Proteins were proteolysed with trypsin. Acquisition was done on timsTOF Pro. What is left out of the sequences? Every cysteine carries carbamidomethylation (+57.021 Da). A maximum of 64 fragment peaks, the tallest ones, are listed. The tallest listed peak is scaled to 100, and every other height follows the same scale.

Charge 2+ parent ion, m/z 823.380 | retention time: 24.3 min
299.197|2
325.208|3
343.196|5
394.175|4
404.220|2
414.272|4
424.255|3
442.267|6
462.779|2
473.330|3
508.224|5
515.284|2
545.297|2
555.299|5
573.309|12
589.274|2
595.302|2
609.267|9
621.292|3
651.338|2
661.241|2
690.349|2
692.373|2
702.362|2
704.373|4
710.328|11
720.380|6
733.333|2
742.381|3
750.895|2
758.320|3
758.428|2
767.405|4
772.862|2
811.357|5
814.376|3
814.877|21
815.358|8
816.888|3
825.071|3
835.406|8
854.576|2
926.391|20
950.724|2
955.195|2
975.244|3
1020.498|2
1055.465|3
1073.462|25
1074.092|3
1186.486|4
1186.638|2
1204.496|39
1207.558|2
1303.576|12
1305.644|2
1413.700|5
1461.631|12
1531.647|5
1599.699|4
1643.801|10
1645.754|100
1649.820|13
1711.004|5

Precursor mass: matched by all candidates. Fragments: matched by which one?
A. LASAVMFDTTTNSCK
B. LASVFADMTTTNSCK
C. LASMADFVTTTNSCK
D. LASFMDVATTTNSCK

A, namely LASAVMFDTTTNSCK.

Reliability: very strong
Peak assignments: 343.196 = b4, 394.175 = y3, 414.272 = a5, 424.255 = b5-18, 442.267 = b5, 508.224 = y4, 555.299 = b6-18, 573.309 = b6, 609.267 = y5, 702.362 = b7-18, 720.380 = b7, 758.320 = y14-17(2+), 811.357 = y7, 814.376 = precursor-18(2+), 814.877 = precursor-17(2+), 835.406 = b8, 926.391 = y8, 1055.465 = y9-18, 1073.462 = y9, 1186.486 = y10-18, 1204.496 = y10, 1303.576 = y11, 1461.631 = y13, 1645.754 = precursor